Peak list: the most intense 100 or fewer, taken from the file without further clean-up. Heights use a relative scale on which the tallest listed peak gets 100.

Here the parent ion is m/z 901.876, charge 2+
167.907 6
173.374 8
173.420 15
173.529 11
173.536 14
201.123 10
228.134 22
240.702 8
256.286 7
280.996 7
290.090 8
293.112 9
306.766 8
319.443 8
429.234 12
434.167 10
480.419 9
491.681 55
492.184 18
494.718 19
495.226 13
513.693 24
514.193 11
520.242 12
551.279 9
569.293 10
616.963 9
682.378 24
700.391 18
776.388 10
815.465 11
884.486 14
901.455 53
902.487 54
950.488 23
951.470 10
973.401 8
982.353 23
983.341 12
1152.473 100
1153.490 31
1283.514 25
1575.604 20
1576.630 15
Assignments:
m/z 1152.473: y(10)
m/z 1283.514: y(11)
m/z 228.134: b(2)
m/z 520.242: b(4)
Sequence: VQYEMPLC(cm)DDESTSK - tentative

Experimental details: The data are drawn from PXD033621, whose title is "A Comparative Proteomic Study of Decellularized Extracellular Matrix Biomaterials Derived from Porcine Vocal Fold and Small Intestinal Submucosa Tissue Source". Species sampled: Sus scrofa. Experimental condition: material: vocal fold; treatment: decellularized. Peptides were produced with trypsin as the protease. Data acquired on Orbitrap Fusion.